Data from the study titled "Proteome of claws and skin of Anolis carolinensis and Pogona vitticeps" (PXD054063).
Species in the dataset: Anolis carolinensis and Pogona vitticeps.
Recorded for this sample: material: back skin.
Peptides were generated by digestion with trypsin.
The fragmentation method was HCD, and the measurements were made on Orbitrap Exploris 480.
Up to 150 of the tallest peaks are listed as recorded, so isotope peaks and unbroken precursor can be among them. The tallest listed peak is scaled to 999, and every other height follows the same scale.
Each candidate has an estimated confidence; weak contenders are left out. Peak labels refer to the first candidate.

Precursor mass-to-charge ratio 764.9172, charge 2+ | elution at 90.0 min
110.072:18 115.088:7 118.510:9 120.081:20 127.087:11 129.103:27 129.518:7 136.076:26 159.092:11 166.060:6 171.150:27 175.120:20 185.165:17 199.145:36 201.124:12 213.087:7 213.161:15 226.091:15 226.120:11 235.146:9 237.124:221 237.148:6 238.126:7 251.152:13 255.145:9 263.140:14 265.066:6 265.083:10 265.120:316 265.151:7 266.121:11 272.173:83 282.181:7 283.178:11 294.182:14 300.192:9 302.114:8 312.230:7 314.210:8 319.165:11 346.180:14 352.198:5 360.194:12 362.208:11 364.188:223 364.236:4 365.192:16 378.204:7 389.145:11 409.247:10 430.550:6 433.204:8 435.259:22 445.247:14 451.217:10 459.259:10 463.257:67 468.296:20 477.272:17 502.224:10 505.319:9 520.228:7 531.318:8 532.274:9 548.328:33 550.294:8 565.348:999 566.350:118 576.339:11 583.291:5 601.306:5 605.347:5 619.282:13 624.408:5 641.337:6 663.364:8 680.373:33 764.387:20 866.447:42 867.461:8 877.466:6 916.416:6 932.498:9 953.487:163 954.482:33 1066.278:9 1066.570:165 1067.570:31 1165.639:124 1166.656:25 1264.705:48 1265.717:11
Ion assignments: 175.120 y1 +R, 272.173 y2 +P, 468.296 y4 +PV, 565.348 y5 +P, 680.373 y6 +D, 866.447 y7 +W, 953.487 y8 +S, 1066.570 y9 +L, 1165.639 y10 +V, 1264.705 y11 +V, 265.120 b2 +TY, 364.188 b3 +V, 463.257 b4 +V, 576.339 b5 +L, 255.145 y2-17, 346.180 b3-18, 445.247 b4-18, 237.124 a2, 435.259 a4, 171.150 int(VV-28), 185.165 int(VL-28), 199.145 int(VV), 201.124 int(LS), 213.087 int(DP), 213.161 int(VL), 235.146 int(YV-28), 263.140 int(YV), 282.181 int(VLS-18), 294.182 int(PPV), 300.192 int(VLS), 302.114 int(WD), 312.230 int(VVL), 362.208 int(YVV), 389.145 int(SWD), 136.076 immonium Y, 159.092 immonium W, 238.126 a2 isotope, 266.121 b2 isotope, 365.192 b3 isotope, 566.350 y5 isotope, 954.482 y8 isotope, 1067.570 y9 isotope, 1265.717 y11 isotope
Likeliest peptide: TYVVLSWDPPVPR [99%]
Modifications: none; Molecular formula: C73H109N17O19; Monoisotopic mass: 1527.8086 Da; Error: +7.4 ppm; Matched intensity: 86%; Bonds covered: 10 of 12; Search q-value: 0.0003; Observed mass: 1527.820 Da